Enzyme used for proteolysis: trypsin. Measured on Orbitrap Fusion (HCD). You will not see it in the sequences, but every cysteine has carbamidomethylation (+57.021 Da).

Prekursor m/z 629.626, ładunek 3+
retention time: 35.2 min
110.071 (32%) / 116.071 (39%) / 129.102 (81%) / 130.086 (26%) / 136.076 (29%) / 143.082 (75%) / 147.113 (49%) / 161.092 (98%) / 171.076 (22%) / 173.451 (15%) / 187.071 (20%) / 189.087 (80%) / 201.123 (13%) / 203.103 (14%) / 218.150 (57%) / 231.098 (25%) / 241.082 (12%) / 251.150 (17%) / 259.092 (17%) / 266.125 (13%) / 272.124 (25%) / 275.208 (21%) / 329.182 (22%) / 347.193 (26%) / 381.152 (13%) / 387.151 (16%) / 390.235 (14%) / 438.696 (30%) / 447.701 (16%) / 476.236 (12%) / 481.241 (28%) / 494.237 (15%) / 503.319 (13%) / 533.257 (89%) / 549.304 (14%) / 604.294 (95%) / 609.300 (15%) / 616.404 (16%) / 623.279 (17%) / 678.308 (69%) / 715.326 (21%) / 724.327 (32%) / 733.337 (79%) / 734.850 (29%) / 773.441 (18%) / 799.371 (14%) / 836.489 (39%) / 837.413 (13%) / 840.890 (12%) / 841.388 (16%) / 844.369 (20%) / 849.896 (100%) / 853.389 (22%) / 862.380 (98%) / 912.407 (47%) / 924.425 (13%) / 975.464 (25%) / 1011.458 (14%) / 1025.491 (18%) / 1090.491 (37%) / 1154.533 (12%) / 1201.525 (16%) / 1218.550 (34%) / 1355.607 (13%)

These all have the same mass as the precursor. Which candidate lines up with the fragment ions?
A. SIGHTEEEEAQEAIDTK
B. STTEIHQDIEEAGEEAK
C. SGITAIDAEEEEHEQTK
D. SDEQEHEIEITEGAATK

B, peptide STTEIHQDIEEAGEEAK.

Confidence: almost certain, 99%
Fragment matches: {"110.071": "immonium H", "129.102": "y1-H2O", "130.086": "y1-NH3", "147.113": "y1", "161.092": "a2", "171.076": "b2-H2O", "187.071": "int GE", "189.087": "b2", "201.123": "y2-NH3", "203.103": "int TT", "218.150": "y2", "231.098": "int TE", "241.082": "int EE-H2O", "251.150": "int IH", "259.092": "int EE", "266.125": "int HQ", "272.124": "b3-H2O", "329.182": "y3-H2O", "347.193": "y3", "381.152": "int HQD", "387.151": "int EEAG", "447.701": "b8-H2O²⁺", "476.236": "y4", "481.241": "int TEIH", "494.237": "int IHQD", "533.257": "y5", "604.294": "y6", "678.308": "y12²⁺", "715.326": "y7-H2O", "733.337": "y7", "734.850": "y13²⁺", "799.371": "y14²⁺", "840.890": "y15-H2O²⁺", "841.388": "y15-NH3²⁺", "844.369": "y8-H2O", "849.896": "y15²⁺", "862.380": "y8", "912.407": "b8", "975.464": "y9", "1025.491": "b9", "1090.491": "y10", "1154.533": "b10", "1201.525": "y11-NH3", "1218.550": "y11", "1355.607": "y12"}
Likely interfering peptide: KGTYVSGCAQGYLIDKK (3+), giving y2 275.208, y3 390.235, y4 503.319, b5 549.304, y5 616.404, y7 836.489, b8 853.389, b9 924.425